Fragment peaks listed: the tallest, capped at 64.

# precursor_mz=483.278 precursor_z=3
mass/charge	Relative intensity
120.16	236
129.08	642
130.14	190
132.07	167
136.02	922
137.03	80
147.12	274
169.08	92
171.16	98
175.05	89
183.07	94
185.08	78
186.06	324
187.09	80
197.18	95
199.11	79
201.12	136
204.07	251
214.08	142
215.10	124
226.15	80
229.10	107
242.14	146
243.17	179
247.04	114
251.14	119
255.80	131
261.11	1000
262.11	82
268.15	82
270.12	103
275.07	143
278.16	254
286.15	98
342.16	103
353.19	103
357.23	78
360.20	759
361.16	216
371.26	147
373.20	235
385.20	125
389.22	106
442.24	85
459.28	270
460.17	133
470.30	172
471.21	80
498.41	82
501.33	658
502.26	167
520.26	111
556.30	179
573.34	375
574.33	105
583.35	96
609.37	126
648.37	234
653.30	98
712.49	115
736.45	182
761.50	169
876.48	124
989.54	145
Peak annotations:
- y3, 261.11
- immonium Y, 136.02
- y4, 360.20
- y1-H2O, 129.08
- y6, 573.34
- b3^2 or y2-H2O, 186.06
- y1, 147.12
- y5, 459.28
- y2, 204.07
- y4 13C, 361.16
- y7, 736.45
- y6-NH3, 556.30
- y3-H2O, 243.17
- b4, 470.30
- b3, 371.26
- b2, 242.14
- b8, 989.54
- b6, 712.49
- y6 13C, 574.33
- b3-H2O, 353.19
- y4-H2O, 342.16
- b5, 583.35
Peptide matches:
  LKEVLEYNVVGGK (prob. 0.99)
Molecular formula: C66H110N16O20
Calculated mass: 1446.8082 Da
Matched intensity: 54%
Cleavages seen: 11 of 12
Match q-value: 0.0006

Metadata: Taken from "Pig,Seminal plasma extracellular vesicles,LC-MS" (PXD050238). Taxonomy: Sus scrofa domesticus. The sample: strain: Yorkshire; material: seminal plasma extracellular vesicles; extract: ultracentrifugation-isolated vesicles, urea lysis, FASP trypsin digest. Enzymatic digestion was performed using trypsin. Spectra were recorded on Orbitrap Fusion using HCD fragmentation. Fragment masses are of low resolution, good to about 0.5 m/z.